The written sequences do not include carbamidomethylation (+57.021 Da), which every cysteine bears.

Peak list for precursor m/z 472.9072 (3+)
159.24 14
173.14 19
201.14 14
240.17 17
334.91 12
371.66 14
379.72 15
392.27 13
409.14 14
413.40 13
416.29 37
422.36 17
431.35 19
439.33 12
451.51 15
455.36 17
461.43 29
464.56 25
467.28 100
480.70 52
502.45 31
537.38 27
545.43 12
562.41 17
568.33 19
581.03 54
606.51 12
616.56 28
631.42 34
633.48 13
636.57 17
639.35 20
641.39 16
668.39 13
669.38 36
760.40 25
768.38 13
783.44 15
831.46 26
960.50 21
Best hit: QQSLEAEEAKQR
Reliability: confident, 99%
Modifications: none
Molecular formula: C57H97N19O23
Theoretical neutral mass: 1415.7005 Da
Mass error: -0.5 ppm
Cleavages seen: 8 of 11
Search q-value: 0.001
Source protein: Drebrin isoform X1 (DBN1, A0ABM5FKS5)
Protein positions: 239-250
Order taken from the database: K10-R12
Marked peaks:
159.24 14 unknown
173.14 19 unknown
201.14 14 unknown
240.17 17 b2-17
334.91 12 unknown
371.66 14 unknown
379.72 15 unknown
392.27 13 unknown
409.14 14 unknown
413.40 13 y3-18
416.29 37 y7^2+
422.36 17 unknown
431.35 19 y3
439.33 12 b4-18
451.51 15 unknown
455.36 17 unknown
461.43 29 unknown
464.56 25 unknown
467.28 100 parent-18^3+
480.70 52 y8^2+
502.45 31 y4
537.38 27 y9^2+
545.43 12 unknown
562.41 17 unknown
568.33 19 b5-18
581.03 54 y10^2+
606.51 12 unknown
616.56 28 unknown
631.42 34 y5
633.48 13 unknown
636.57 17 unknown
639.35 20 b6-18
641.39 16 unknown
668.39 13 unknown
669.38 36 unknown
760.40 25 y6
768.38 13 b7-18
783.44 15 unknown
831.46 26 y7
960.50 21 y8

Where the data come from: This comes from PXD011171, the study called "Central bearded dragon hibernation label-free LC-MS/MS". In terms of species, the sample is from Pogona vitticeps. Enzyme: trypsin. Spectra from Orbitrap Fusion Lumos. The fragment scans are low resolution (about ±0.5 m/z).